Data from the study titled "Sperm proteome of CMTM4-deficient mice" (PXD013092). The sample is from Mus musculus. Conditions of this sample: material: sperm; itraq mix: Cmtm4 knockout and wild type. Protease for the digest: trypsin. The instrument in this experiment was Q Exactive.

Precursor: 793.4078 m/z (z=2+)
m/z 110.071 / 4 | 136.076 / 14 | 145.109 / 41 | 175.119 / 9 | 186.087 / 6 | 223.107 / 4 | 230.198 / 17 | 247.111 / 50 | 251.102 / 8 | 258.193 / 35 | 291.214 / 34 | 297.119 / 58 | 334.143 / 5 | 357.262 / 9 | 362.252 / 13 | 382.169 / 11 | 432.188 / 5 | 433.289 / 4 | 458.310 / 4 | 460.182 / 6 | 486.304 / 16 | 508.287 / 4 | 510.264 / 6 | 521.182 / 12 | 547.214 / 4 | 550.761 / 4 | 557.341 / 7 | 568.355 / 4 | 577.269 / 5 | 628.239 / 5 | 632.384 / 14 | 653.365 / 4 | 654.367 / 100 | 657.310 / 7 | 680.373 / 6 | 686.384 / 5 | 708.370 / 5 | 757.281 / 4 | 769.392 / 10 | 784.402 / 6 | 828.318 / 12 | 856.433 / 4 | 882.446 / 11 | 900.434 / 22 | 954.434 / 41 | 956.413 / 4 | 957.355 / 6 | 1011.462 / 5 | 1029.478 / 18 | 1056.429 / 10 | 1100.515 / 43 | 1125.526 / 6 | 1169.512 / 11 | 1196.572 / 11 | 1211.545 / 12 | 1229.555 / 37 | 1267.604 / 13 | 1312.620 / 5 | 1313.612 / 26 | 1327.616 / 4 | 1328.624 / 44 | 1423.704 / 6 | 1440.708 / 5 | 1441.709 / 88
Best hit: [+144.1021]-LVEAEMDGAAAAK[+144.1021] with a sodium ion in place of a proton (+21.982 Da) (unlocalised), probability 90%
Measured neutral mass: 1584.801 Da
Ion assignments:
whole tag 145.109
a(1)+ 230.198
b(1)+ 258.193
y(1)+ 291.214
b(2)+ 357.262
y(2)+ 362.252
y(3)+ 433.289
a(3)+ 458.310
b(3)+ 486.304
y(10)++ 550.761
b(4)+ 557.341
y(6)+ 632.384
b(5)+ 686.384
y(7)+ 769.392
prec-H2O++ 784.402
y(8)+ 900.434
b(7)+ 954.434
b(8)+ 1011.462
y(9)+ 1029.478
y(10)+ 1100.515
y(11)-H2O+ 1211.545
y(11)+ 1229.555
y(12)+ 1328.624